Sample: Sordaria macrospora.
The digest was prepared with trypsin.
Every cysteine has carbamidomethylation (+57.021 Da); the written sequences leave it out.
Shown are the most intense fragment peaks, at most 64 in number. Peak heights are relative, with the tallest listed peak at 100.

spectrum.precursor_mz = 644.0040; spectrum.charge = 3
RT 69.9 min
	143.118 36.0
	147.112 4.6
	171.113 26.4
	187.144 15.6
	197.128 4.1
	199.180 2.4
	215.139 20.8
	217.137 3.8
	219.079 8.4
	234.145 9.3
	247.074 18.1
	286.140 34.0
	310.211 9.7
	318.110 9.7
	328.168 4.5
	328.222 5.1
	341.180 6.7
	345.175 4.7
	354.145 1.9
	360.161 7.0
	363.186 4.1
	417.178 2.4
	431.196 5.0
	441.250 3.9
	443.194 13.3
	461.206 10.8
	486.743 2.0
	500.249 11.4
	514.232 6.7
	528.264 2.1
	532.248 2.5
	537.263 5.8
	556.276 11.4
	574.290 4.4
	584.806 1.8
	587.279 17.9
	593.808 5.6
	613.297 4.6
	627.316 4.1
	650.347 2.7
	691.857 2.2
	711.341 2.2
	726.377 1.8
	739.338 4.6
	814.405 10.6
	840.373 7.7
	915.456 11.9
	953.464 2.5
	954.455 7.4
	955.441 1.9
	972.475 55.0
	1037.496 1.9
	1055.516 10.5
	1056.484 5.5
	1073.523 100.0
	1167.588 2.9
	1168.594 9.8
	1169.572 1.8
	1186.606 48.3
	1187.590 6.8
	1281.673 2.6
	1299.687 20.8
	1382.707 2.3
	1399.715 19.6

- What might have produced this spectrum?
  VADMLTLLTGTNLSHESK
Confidence in the match: 0.99

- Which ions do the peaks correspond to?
  147.112 y1
234.145 y2
363.186 y3
500.249 y4
587.279 y5
814.405 y7
915.456 y8
972.475 y9
486.743 y9^2+
1073.523 y10
537.263 y10^2+
1186.606 y11
593.808 y11^2+
1299.687 y12
650.347 y12^2+
171.113 b2
286.140 b3
417.178 b4
345.175 y3-18
954.455 y9-18
955.441 y9-17
1055.516 y10-18
1056.484 y10-17
528.264 y10-18^2+
1168.594 y11-18
1169.572 y11-17
584.806 y11-18^2+
1281.673 y12-18
613.297 b6-18
726.377 b7-18
143.118 a2
187.144 int. LT-28
197.128 int. LT-18
215.139 int. LT
219.079 int. DM-28
247.074 int. DM
310.211 int. LTL-18
318.110 int. ADM
328.222 int. LTL
360.161 int. DML
431.196 int. ADML
461.206 int. DMLT

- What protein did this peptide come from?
  Amidase domain-containing protein (SMACR_07005, A0A8S8ZT19), residues 327 to 344.